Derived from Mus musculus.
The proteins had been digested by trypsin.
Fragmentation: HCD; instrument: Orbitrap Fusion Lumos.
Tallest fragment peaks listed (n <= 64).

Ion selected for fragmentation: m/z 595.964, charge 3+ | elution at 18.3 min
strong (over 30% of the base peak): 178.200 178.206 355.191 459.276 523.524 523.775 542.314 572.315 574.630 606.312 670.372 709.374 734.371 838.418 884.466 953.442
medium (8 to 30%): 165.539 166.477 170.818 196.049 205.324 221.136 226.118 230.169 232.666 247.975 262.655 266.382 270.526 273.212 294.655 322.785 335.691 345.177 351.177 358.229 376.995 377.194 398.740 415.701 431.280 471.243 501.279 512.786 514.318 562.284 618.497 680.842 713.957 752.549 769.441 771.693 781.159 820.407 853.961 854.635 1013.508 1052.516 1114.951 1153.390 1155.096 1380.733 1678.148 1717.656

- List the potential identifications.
  (tmt)-QTM(ox)QVDEHARPQT
Match probability: 99%

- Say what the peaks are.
  * 230.169 = whole tag
* 345.177 = y(3)
* 355.191 = y(6) 2+
* 358.229 = b(1)
* 431.280 = a(2)
* 459.276 = b(2)
* 501.279 = y(4)
* 542.314 = b(3)-CH4SO
* 572.315 = y(5)
* 574.630 = prec-CH4SO 3+
* 606.312 = b(3)
* 670.372 = b(4)-CH4SO
* 709.374 = y(6)
* 734.371 = b(4)
* 769.441 = b(5)-CH4SO
* 820.407 = y(7)-H2O
* 838.418 = y(7)
* 884.466 = b(6)-CH4SO
* 953.442 = y(8)
* 1013.508 = b(7)-CH4SO
* 1052.516 = y(9)

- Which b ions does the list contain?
  b1, b2, b3 and b4.

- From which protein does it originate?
  3-ketoacyl-CoA thiolase, mitochondrial (Acaa2, Q8BWT1), residues 215 to 227.

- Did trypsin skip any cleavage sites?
  Missed cleavages: none.